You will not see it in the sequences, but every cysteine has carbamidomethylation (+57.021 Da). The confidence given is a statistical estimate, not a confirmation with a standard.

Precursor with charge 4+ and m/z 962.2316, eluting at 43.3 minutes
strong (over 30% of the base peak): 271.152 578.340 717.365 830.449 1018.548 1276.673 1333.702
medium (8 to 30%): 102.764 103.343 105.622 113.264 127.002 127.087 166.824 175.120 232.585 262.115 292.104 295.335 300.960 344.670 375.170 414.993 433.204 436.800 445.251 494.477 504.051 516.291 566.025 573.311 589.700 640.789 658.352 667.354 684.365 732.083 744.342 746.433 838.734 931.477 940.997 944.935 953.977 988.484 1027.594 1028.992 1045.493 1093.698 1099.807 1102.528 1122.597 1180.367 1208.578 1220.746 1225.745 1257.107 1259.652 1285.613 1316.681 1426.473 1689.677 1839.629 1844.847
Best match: NRPPLPAGTNSK(carb)GPPDFSSDEEREPTPVLGSGAAAAGR
Confidence in the match: probable, 90%
Backbone bonds with an ion: 15 of 37; Protein: Lamina-associated polypeptide 2, isoform alpha (TMPO, P42166); Residues: 49-86; Stretches of unproven order: N1-R2, P3-L5, P6-A7, G8-N10, S11-K12, P15-D16, S18-V28, G30-S31, A34-G37
Fragment ions: 175.120 y1, 271.152 b2, 445.251 y5, 516.291 y6, 573.311 y7, 578.340 b5, 658.352 b13-H2O(2+), 667.354 b13(2+), 717.365 y9, 746.433 b7, 830.449 y10, 1018.548 b10, 1028.992 y21(2+), 1102.528 y22(2+), 1208.578 y24(2+), 1257.107 y25(2+), 1259.652 b12-NH3, 1276.673 b12, 1285.613 y26(2+), 1316.681 b13-NH3, 1333.702 b13

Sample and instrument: Material from Homo sapiens was analysed. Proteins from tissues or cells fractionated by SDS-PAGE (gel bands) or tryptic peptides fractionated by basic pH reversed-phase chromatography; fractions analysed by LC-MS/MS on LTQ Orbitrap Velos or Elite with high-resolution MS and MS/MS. Recorded for this sample: clinical group: histologically normal; time: adult; material: CD4+ T cells; extract: SDS-PAGE gel protein fractionation; method: gel fractionation, LTQ Orbitrap Velos; fraction: 22. Peptides were generated by digestion with trypsin. MS2 fragmentation method: HCD.